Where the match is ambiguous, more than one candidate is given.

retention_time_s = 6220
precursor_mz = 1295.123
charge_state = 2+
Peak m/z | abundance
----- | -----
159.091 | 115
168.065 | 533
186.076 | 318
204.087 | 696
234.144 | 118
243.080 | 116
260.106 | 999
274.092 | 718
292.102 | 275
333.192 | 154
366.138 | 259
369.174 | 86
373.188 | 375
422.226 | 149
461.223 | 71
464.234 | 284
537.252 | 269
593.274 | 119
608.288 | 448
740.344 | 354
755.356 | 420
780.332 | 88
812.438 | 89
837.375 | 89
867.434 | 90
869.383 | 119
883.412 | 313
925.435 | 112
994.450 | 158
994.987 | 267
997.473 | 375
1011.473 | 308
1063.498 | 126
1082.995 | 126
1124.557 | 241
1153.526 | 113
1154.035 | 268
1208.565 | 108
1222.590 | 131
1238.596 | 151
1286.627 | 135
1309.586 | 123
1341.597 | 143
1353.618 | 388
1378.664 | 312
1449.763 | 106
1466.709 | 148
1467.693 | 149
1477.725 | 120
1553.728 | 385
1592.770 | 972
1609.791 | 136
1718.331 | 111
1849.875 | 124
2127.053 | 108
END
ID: GLLPMPRPEEEEVDKEFEMWK
Confidence: very likely
Alternatives: nothing close
Cleavages seen: 9 of 20
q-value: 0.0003
Protein: Cystein proteinase inhibitor protein salarin (salarin, Q70SU8)
Residues: 97-117
Order taken from the database: G1-L3, P4-E12, W20-K21
Peak identities: b14 = 1592.770 | y7 = 997.473 | y5 = 740.344 | b12 = 1378.664 | y3 = 464.234 | y18^2 13C = 1154.035 | y2 = 333.192 | parent-17^2 = 1286.627 | b18^2 = 1063.498 | b16 = 1849.875 | b13 = 1477.725 | y4 = 593.274 | y6 = 869.383 | Imm-W = 159.091 | y18^2 = 1153.526 | b16^2 = 925.435

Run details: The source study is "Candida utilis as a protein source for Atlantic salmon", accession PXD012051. Sampled organism(s): Salmo salar. Conditions of this sample: material: blood plasma. Digestion enzyme: trypsin. The peptides were measured on Q Exactive.